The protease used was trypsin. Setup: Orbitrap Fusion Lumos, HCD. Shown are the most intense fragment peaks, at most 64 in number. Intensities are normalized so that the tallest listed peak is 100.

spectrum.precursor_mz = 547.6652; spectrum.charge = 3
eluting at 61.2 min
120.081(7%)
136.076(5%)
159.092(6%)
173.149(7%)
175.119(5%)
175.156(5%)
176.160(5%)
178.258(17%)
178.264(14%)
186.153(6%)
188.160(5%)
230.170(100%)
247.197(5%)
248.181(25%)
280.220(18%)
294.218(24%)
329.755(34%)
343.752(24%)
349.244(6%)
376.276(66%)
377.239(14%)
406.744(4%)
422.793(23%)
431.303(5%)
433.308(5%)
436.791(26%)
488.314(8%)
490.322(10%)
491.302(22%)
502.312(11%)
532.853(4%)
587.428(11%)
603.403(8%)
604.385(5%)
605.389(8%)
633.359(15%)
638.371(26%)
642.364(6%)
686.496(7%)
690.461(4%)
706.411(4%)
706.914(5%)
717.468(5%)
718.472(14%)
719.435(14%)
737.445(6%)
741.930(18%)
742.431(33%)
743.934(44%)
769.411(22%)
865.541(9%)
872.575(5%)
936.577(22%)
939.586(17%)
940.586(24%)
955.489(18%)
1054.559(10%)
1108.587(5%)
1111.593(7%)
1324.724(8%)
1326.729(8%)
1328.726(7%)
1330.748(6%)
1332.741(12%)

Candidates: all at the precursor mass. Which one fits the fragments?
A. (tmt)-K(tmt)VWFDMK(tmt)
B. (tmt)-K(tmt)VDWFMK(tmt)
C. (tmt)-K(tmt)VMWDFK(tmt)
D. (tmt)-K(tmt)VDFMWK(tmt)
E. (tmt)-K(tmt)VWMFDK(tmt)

It's E: (tmt)-K(tmt)VWMFDK(tmt).

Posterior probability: 99%
Peak assignments: 230.170 (intact tag) | 376.276 (y1) | 436.791 (b3^2) | 638.371 (y3) | 294.218 (b1^2) | 343.752 (b2^2) | 491.302 (y2) | 769.411 (y4) | 955.489 (y5) | 633.359 (b6^2) | 502.312 (b4^2) | 587.428 (b1) | 1054.559 (y6) | 120.081 (Imm-F) | 686.496 (b2) | 159.092 (Imm-W) | 872.575 (b3)